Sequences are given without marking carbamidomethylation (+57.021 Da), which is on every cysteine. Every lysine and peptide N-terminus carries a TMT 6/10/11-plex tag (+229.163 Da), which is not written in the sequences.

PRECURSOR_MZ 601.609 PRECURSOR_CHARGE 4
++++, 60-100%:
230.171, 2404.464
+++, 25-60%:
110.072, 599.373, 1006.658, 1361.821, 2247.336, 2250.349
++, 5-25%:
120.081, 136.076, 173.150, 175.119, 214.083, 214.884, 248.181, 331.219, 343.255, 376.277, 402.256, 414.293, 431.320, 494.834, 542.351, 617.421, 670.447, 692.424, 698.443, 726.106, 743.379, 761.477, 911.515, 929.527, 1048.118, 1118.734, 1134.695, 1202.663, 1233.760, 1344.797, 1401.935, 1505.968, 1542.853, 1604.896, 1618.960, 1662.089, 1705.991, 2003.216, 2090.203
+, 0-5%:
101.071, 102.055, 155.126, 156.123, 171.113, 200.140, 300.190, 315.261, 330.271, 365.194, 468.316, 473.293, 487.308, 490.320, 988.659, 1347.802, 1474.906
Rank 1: IAQGVSGSIQDKGSIQK
Certainty: almost certain
PTMs: only the fixed ones
Monoisotopic mass: 2402.4102 Da
Backbone bonds with an ion: 13 of 16
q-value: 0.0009
Neutral mass: 2402.407 Da
Fragment matches: tag ion = 230.171; b_4 = 599.373; y_8 = 1361.821; y_1 = 376.277; y_7 = 1233.760; y_6 = 1118.734; y_12 = 1705.991; b_3 = 542.351; b_5 = 698.443; b_2 = 414.293; b_1 = 343.255; b_8-18 = 911.515; b_8 = 929.527; a_5 = 670.447; y_11 = 1618.960; y_5 = 761.477; y_8-17 = 1344.797; y_3 = 617.421; y_2-17 = 487.308; Q immonium = 101.071; a_1 = 315.261; y_9 = 1474.906

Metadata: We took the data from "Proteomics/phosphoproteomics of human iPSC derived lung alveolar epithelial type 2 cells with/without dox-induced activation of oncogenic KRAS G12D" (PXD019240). The biological material was derived from Homo sapiens. Experimental condition: strain: iPSC line with NKX2-1 GFP and SFTPC tdTomato reporters; material: iPSC-derived alveolar epithelial type 2 cells; genotype: doxycycline-inducible KRAS G12D in AAVS1; extract: whole proteome; tmt mix: doxycycline vs vehicle. Digestion of the proteins employed trypsin. Acquired on Q Exactive HF-X. The peak lists were processed by MaxQuant, which moves fragments of known charge to their 1+ m/z.